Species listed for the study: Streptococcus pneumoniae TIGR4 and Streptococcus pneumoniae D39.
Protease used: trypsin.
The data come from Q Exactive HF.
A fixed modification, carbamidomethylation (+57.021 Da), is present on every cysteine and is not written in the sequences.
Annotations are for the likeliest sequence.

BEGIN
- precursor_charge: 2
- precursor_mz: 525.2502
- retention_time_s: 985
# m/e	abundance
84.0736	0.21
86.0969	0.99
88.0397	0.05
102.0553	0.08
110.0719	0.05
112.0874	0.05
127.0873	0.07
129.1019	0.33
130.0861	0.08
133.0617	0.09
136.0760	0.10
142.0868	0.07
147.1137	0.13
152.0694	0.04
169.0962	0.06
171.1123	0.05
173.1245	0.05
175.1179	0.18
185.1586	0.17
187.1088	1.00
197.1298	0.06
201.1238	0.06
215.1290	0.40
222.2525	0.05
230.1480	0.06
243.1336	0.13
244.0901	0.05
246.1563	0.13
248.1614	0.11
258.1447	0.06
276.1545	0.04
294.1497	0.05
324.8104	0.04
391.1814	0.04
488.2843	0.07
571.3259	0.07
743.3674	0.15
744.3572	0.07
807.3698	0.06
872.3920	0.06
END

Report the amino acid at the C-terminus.
R = arginine.

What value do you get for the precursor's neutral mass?
1048.486 Da, where the mass equals 2 times (m/z − 1.00728).

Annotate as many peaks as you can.
86.0969 is immonium L/I, 88.0397 is immonium D, 102.0553 is immonium E, 112.0874 is immonium R-NH3, 175.1179 is y1, 243.1336 is b2, 246.1563 is y2, 488.2843 is y4, 743.3674 is y7-CH4SO, 807.3698 is y7

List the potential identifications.
IEGDM[Oxidation]LEAR
Reliability: 98%
Could also be: none

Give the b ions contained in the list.
b2.